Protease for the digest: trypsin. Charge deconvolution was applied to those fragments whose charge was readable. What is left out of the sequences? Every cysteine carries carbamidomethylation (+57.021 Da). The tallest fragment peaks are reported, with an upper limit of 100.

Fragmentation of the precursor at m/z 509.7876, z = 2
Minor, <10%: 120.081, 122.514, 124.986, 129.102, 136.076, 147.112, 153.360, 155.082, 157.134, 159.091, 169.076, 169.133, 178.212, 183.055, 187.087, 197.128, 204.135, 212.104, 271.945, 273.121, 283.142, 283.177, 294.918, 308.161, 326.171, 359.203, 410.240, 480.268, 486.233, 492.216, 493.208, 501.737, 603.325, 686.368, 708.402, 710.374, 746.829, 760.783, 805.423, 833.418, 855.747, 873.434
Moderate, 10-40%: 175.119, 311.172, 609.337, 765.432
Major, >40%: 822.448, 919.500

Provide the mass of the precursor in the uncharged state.
Computed: 1017.561 Da. Method: (m/z − 1.00728) × 2.

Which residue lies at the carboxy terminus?
Residue: arginine (R).

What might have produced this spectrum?
VPGGVVSFTR
ID confidence: firm, 99%

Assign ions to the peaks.
* 120.081 = F immonium
* 155.082 = internal-PG
* 169.133 = a2
* 175.119 = y1
* 197.128 = b2
* 212.104 = internal-PGG
* 283.177 = a4
* 311.172 = b4
* 410.240 = b5
* 609.337 = y5
* 708.402 = y6
* 765.432 = y7
* 805.423 = y8-NH3
* 822.448 = y8
* 919.500 = y9

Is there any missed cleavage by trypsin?
There are none.

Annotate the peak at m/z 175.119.
Ion y1 is the peak at m/z 175.119: the last residue (R), charge 1+.

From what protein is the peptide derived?
poly(ADP-ribose) glycohydrolase (LOC113497259, A0A7E5VW13, Trichoplusia ni), residues 315 to 324.

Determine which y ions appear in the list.
y1, y5, y6, y7, y8 and y9.